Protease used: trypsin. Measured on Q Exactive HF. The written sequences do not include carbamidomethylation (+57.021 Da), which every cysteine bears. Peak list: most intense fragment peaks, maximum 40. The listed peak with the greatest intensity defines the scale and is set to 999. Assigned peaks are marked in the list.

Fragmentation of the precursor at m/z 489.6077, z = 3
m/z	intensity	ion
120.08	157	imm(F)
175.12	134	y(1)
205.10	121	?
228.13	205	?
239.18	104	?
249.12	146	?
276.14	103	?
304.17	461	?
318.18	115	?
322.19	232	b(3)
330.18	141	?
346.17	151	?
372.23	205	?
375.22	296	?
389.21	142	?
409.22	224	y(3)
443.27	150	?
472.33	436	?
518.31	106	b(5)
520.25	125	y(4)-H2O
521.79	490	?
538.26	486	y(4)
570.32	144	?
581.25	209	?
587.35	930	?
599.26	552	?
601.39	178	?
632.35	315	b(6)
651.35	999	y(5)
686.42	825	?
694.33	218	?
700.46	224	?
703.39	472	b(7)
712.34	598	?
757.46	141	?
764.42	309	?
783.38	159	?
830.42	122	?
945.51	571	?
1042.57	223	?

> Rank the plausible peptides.
  AHLPVNALLEFSR - high

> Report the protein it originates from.
P-type Ca(2+) transporter (PPAR00522_LOCUS7380, A0A7S0UWQ2, Polytomella parva), residues 605 to 617.

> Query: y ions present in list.
y1, y3, y4 and y5.

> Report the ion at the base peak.
The ion observed at m/z 651.35 is y(5). It represents the last 5 residues (LEFSR), charge 1+.